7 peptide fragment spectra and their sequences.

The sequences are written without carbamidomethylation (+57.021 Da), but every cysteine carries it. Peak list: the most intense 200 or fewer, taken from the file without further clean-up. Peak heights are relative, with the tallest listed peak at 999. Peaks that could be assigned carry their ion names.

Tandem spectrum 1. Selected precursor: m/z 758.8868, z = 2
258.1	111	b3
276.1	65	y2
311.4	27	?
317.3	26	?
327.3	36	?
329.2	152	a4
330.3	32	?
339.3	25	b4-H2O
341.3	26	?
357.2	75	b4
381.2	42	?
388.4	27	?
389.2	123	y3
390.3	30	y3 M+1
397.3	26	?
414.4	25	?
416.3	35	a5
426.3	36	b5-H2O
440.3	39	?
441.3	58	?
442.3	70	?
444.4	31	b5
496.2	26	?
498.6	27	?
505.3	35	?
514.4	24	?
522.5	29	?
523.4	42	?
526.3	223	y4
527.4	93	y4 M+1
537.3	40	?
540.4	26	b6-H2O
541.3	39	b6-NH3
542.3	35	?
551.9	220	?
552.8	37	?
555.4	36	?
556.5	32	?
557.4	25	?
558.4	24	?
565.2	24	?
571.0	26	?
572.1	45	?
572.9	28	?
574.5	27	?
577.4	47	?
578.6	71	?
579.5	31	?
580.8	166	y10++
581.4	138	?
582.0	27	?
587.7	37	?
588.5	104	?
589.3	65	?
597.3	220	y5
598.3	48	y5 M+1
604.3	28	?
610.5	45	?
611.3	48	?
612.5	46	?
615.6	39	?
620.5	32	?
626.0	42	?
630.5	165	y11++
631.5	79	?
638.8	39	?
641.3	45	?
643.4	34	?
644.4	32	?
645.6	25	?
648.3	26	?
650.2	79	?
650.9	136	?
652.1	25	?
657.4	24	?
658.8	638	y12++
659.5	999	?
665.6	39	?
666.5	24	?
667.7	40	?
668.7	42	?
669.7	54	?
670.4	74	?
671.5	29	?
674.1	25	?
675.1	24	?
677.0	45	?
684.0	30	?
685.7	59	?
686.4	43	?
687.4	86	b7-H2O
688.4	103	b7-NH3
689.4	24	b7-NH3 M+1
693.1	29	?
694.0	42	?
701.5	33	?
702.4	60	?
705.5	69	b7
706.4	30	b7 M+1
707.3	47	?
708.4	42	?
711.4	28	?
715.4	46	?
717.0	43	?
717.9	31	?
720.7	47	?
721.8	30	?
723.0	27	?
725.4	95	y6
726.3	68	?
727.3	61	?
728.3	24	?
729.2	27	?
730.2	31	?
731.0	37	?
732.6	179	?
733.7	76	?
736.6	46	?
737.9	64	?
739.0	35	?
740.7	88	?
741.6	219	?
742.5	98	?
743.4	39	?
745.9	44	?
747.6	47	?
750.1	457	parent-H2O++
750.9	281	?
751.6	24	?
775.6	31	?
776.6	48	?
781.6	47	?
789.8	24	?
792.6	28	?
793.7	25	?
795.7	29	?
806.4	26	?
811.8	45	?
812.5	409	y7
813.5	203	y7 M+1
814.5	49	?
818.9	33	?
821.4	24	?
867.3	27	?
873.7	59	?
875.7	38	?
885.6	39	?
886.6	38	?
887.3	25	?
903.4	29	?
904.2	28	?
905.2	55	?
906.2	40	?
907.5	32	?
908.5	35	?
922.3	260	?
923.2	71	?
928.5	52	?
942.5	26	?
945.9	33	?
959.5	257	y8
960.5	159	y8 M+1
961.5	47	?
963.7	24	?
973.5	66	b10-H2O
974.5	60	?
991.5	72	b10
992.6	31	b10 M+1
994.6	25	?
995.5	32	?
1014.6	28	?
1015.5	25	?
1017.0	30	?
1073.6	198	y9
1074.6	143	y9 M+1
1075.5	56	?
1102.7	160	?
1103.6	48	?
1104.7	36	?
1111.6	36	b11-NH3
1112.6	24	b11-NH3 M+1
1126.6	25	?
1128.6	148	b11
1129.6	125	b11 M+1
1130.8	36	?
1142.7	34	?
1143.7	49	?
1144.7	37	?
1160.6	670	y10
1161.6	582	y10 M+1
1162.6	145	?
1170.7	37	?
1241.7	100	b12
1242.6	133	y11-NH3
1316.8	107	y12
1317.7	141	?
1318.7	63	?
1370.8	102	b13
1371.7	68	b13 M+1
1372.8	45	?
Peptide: SIGVSNFSQAHLEK - 99%
Mass error: -6.0 ppm | Backbone bonds with an ion: 12 of 13 | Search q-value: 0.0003 | Organism: Chlamydomonas reinhardtii

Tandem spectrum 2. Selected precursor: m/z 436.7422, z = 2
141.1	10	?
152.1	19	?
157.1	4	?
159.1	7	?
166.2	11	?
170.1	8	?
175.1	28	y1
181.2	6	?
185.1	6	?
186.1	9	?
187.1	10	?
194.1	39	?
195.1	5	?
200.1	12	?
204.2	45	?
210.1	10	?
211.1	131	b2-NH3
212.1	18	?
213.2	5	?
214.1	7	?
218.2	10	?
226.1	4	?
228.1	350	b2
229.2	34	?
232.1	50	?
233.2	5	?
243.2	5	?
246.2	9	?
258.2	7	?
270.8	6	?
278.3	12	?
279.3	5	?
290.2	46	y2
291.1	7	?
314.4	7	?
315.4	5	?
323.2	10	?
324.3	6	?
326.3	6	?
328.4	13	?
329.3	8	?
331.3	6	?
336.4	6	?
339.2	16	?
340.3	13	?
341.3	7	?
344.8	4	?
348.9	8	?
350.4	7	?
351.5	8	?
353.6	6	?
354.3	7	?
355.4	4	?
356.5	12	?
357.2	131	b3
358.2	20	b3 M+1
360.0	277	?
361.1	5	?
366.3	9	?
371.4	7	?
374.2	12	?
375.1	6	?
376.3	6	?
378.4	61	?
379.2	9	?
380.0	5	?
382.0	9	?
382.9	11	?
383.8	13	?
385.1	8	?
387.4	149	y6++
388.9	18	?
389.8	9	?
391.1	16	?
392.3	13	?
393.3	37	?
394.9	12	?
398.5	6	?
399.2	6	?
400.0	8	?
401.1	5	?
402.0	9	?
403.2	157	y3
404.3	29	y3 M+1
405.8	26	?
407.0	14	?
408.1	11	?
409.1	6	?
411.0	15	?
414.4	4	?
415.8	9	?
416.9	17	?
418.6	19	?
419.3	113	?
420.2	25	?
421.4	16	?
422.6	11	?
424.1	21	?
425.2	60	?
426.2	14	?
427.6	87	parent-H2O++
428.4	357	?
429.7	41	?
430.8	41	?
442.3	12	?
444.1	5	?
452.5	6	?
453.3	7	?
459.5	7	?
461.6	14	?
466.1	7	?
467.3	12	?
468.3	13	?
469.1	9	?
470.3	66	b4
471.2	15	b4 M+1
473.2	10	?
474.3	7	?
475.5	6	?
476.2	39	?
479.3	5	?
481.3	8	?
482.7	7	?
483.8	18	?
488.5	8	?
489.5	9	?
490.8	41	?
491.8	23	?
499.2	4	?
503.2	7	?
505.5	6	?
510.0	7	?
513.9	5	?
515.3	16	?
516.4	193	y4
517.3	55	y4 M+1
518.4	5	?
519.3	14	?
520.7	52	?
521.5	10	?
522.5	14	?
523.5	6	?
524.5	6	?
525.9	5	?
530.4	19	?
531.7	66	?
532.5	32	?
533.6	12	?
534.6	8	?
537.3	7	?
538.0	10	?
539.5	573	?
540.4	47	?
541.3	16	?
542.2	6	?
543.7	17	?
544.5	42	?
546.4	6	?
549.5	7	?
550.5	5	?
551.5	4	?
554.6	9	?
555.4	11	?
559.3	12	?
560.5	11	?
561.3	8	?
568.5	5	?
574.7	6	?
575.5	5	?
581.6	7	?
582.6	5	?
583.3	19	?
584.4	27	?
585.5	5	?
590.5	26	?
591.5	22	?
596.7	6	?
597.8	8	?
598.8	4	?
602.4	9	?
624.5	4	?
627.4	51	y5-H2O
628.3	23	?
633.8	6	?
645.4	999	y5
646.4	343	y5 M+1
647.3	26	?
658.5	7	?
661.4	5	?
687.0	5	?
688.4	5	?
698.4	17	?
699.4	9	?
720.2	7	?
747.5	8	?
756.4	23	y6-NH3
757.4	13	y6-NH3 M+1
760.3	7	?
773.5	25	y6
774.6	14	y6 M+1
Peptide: VQEIIDR - 99%
Mass error: -7.4 ppm | Backbone bonds with an ion: 6 of 6 | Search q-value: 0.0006 | Organism: Chlamydomonas reinhardtii

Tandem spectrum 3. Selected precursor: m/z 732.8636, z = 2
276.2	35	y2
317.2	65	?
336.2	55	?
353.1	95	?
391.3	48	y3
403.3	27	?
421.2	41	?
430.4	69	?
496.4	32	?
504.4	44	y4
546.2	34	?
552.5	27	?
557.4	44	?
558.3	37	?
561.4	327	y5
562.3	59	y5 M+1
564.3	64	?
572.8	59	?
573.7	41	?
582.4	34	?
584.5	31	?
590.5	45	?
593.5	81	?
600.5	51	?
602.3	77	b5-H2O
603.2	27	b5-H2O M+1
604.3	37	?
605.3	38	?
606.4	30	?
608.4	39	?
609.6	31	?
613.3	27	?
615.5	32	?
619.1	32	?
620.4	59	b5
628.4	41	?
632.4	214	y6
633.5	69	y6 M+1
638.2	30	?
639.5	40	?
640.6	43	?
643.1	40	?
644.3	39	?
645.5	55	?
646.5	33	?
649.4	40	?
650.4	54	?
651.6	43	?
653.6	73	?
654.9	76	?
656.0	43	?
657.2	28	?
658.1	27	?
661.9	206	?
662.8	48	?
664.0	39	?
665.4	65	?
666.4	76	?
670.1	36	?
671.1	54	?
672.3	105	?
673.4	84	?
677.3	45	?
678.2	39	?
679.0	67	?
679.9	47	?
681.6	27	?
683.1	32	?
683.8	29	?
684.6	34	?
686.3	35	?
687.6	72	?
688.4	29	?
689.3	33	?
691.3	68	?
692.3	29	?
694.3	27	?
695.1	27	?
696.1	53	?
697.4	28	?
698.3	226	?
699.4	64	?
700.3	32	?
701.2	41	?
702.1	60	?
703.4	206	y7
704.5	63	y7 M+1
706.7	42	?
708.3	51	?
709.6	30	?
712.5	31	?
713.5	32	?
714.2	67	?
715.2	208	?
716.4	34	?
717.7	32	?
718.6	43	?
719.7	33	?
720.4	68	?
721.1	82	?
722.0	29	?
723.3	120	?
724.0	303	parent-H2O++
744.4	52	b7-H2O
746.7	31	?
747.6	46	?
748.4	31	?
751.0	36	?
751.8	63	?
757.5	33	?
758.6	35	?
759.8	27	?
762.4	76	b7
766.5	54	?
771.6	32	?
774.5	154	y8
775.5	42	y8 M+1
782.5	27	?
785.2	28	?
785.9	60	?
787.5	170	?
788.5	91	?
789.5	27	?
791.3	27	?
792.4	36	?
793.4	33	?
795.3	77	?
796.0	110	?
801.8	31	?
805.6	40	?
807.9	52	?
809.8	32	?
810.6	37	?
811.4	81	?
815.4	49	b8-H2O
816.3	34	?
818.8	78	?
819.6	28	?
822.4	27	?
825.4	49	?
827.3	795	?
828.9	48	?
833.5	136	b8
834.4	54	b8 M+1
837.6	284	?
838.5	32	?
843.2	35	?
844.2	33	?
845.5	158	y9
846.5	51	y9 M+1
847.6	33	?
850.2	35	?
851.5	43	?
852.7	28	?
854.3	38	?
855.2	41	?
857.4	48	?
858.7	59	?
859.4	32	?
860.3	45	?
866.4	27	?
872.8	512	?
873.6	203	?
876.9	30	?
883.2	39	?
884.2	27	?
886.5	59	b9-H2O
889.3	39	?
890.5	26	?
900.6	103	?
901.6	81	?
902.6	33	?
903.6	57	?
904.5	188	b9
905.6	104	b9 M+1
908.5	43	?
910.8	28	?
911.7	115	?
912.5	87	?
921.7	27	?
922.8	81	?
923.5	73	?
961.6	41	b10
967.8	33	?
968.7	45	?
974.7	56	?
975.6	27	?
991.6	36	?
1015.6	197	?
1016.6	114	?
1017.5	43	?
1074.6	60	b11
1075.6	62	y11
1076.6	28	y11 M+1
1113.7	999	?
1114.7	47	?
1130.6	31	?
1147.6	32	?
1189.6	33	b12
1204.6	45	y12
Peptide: LFETEAAAAGLDTR - 99%
Mass error: -8.9 ppm | Backbone bonds with an ion: 10 of 13 | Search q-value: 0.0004 | Organism: Chlamydomonas reinhardtii

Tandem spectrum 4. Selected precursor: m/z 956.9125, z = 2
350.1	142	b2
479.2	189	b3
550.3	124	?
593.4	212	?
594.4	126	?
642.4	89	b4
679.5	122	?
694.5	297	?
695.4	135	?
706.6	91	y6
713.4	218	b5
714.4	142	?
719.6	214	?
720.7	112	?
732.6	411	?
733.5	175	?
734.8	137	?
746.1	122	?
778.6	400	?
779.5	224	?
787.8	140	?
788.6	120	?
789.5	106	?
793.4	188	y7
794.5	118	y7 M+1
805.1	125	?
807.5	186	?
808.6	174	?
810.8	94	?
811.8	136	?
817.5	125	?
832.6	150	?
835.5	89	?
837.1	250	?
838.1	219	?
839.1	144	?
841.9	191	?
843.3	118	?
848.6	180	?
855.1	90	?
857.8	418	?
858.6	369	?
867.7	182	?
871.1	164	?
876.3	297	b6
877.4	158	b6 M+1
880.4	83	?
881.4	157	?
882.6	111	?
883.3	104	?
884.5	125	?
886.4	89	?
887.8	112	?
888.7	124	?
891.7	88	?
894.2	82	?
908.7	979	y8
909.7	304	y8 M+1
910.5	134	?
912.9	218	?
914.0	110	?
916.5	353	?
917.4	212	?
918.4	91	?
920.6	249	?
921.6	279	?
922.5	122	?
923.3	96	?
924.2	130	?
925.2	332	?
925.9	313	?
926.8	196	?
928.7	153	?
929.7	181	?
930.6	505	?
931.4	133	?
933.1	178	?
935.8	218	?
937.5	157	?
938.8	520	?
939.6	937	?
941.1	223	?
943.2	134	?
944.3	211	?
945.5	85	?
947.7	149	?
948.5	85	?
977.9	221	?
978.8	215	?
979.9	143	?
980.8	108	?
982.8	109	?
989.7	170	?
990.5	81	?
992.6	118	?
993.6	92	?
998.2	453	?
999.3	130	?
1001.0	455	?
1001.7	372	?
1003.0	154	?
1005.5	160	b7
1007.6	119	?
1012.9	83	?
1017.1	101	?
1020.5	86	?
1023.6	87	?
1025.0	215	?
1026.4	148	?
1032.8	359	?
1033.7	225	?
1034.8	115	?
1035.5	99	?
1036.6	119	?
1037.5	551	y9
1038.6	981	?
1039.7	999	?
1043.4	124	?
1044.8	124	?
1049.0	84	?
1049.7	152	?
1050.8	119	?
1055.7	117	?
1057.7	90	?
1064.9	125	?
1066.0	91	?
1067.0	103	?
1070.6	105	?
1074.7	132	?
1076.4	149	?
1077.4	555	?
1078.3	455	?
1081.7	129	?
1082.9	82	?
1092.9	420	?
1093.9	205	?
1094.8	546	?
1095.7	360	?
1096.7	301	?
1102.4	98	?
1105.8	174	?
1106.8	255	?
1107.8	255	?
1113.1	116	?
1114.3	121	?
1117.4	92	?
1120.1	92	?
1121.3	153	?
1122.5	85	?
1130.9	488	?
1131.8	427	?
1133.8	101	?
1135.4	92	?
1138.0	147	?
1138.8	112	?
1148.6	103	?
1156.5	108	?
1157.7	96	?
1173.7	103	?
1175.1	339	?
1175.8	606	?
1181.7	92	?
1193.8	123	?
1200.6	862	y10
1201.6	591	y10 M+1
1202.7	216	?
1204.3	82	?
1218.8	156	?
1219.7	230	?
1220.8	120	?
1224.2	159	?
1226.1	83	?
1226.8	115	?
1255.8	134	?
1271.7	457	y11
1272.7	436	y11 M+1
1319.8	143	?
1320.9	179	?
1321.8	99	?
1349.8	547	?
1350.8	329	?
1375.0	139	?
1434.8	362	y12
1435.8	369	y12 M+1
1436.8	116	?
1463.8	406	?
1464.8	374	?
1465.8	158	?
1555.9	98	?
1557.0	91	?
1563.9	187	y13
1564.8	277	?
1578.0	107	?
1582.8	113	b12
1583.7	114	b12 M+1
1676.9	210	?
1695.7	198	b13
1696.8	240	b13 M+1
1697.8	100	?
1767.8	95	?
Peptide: YWEYAYEDSM[Oxidation]DLIAK - 90%
Mass error: -6.9 ppm | Backbone bonds with an ion: 10 of 14 | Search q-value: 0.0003 | Organism: Chlamydomonas reinhardtii

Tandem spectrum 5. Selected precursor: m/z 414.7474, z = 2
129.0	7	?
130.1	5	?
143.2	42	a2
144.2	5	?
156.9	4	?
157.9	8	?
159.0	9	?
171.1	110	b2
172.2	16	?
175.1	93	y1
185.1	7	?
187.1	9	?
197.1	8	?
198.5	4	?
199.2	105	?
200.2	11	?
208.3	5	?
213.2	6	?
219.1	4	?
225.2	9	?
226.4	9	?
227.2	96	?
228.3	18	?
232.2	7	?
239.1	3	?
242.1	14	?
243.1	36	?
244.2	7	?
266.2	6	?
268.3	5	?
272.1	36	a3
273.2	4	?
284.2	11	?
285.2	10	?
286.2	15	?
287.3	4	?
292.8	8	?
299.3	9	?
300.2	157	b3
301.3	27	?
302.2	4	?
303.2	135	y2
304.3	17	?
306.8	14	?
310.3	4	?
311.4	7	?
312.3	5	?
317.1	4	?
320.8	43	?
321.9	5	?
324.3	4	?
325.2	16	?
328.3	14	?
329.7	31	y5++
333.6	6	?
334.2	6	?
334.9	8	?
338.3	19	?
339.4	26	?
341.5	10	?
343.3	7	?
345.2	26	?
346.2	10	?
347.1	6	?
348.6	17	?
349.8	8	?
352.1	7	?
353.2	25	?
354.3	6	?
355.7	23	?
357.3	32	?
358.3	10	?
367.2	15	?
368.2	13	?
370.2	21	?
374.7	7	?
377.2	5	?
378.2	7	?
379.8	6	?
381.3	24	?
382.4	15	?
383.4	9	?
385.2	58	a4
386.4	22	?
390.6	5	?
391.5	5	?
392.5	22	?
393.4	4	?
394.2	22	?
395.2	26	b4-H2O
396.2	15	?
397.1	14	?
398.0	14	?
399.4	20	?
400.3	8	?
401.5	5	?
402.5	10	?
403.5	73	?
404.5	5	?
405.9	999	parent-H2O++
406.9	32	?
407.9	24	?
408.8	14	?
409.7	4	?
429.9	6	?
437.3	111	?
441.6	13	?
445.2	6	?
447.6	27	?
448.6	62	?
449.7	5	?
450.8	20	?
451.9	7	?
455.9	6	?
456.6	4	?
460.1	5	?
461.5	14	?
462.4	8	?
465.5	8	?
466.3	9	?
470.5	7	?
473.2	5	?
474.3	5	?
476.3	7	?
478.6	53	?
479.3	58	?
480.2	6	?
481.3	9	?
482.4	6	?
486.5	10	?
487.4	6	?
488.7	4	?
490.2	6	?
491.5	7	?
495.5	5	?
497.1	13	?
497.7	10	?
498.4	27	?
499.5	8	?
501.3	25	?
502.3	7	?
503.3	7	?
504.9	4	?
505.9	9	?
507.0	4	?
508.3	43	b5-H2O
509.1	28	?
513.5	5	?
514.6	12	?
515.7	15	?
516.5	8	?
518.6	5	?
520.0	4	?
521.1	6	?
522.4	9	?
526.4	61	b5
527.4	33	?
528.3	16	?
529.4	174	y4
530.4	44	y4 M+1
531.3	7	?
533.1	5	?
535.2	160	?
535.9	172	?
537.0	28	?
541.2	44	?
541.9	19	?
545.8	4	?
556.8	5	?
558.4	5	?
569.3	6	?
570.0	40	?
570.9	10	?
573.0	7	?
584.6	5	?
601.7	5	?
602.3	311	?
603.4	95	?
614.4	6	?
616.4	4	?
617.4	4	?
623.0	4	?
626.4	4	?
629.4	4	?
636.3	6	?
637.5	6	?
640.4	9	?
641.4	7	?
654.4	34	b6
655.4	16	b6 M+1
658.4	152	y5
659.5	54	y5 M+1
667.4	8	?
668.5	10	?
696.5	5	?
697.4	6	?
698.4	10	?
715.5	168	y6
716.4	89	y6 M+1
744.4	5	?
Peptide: LGELLQR - 95%
Mass error: -7.5 ppm | Backbone bonds with an ion: 5 of 6 | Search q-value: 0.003

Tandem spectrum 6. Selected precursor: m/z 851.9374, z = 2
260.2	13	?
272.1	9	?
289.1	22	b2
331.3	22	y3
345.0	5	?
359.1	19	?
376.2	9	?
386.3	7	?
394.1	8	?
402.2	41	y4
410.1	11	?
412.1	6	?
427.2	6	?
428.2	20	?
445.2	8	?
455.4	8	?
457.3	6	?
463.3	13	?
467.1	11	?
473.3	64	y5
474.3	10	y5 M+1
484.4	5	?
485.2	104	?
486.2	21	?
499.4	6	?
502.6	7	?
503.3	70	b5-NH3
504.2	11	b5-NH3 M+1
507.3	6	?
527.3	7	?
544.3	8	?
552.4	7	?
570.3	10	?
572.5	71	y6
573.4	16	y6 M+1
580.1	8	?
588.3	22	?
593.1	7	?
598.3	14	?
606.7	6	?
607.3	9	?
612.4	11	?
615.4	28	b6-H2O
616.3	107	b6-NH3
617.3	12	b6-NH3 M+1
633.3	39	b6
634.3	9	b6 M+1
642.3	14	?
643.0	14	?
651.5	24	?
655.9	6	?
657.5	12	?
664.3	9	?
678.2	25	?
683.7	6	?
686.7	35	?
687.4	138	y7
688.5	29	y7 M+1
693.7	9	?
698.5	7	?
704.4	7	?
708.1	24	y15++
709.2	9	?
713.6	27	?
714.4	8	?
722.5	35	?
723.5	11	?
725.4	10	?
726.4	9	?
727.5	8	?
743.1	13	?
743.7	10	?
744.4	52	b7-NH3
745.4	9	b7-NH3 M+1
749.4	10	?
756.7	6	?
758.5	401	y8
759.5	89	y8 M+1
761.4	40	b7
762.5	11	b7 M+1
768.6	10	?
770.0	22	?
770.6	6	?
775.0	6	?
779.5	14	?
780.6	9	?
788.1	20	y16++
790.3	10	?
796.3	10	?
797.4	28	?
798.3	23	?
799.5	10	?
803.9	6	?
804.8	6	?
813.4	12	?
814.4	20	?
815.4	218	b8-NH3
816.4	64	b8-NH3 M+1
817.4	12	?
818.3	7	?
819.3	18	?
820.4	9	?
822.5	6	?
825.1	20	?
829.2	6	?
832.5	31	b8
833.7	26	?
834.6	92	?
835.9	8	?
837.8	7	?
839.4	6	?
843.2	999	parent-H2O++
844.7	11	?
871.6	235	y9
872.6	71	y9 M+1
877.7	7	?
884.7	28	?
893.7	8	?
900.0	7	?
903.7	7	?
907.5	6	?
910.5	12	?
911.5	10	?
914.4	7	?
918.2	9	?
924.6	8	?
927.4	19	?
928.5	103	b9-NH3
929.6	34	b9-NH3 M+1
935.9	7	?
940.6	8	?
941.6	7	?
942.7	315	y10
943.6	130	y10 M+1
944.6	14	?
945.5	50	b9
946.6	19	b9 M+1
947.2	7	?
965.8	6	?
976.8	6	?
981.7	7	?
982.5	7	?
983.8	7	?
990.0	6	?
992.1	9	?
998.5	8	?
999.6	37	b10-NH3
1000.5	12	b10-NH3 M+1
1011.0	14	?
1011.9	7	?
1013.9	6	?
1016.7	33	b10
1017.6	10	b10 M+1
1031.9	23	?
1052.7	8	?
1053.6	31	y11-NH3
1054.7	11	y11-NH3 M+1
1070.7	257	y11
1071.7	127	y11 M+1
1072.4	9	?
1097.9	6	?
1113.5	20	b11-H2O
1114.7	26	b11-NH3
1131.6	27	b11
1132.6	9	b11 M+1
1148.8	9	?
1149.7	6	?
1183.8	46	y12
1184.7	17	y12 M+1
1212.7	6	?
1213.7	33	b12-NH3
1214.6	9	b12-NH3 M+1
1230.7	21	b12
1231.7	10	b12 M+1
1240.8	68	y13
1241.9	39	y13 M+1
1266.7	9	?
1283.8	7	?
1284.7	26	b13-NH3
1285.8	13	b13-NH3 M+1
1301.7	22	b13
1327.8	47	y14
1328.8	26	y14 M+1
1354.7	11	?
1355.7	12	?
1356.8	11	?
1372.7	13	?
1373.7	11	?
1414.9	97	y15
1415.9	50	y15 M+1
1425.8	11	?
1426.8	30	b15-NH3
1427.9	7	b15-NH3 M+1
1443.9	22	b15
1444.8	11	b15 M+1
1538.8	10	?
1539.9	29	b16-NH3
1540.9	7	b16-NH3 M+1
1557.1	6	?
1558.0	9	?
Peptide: QCSSGLQAIADVAAAIK - 99%
Mass error: -6.9 ppm | Backbone bonds with an ion: 15 of 16 | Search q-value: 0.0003 | Organism: Chlamydomonas reinhardtii

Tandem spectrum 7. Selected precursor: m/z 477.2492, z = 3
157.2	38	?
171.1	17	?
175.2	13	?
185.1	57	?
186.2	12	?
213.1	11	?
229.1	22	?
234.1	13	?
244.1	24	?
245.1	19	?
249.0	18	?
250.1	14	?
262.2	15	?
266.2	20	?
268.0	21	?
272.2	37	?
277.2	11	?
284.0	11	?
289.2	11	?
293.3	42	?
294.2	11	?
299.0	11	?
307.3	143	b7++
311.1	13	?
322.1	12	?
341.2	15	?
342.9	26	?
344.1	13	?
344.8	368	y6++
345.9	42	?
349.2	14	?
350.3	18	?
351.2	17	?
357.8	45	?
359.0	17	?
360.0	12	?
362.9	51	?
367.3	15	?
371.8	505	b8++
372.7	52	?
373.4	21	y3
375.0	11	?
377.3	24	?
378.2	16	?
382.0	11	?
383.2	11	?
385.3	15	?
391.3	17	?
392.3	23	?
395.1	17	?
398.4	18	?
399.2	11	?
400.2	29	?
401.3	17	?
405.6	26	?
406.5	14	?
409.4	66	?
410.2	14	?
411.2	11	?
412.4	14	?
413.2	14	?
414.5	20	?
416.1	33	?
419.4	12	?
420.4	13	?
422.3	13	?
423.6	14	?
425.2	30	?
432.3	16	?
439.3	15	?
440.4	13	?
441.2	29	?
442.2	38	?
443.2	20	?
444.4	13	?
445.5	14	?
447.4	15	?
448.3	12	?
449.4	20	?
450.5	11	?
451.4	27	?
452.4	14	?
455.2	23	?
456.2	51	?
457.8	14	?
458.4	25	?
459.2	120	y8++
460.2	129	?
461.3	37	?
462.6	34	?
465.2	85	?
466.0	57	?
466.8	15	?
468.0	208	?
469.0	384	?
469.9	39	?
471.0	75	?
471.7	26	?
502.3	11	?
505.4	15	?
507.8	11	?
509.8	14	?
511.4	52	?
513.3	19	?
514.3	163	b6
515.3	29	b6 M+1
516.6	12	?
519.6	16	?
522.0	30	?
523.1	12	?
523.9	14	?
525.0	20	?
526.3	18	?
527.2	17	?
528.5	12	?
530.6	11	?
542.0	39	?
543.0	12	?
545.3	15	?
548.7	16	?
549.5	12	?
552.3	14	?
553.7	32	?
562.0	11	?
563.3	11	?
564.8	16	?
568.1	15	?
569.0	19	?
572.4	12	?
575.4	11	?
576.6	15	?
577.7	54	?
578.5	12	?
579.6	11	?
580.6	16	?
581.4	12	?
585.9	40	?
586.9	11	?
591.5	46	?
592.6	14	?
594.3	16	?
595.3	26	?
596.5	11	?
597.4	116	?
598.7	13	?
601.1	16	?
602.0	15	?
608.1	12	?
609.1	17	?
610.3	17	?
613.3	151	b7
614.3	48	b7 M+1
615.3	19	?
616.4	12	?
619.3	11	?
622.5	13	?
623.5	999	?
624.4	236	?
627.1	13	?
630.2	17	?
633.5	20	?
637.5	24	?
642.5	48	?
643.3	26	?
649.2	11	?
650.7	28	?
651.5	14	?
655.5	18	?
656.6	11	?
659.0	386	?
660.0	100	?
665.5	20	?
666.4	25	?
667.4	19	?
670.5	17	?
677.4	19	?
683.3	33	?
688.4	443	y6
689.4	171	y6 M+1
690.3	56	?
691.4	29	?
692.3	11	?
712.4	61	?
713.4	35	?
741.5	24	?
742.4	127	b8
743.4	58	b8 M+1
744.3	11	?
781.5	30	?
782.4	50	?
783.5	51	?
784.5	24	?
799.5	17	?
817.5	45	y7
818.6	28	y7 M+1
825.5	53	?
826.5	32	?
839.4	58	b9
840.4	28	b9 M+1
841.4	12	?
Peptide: RGGGADVEPSMLLK - 95%
Mass error: -9.6 ppm | Backbone bonds with an ion: 5 of 13 | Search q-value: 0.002 | Organism: Chlamydomonas reinhardtii

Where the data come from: The sample was prepared from Chlamydomonas reinhardtii. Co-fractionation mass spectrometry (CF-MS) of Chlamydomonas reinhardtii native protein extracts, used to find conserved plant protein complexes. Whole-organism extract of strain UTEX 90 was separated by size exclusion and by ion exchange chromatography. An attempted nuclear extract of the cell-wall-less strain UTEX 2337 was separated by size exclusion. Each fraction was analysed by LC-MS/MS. Protease for the digest: trypsin. Fragment m/z values are accurate only to about 0.5.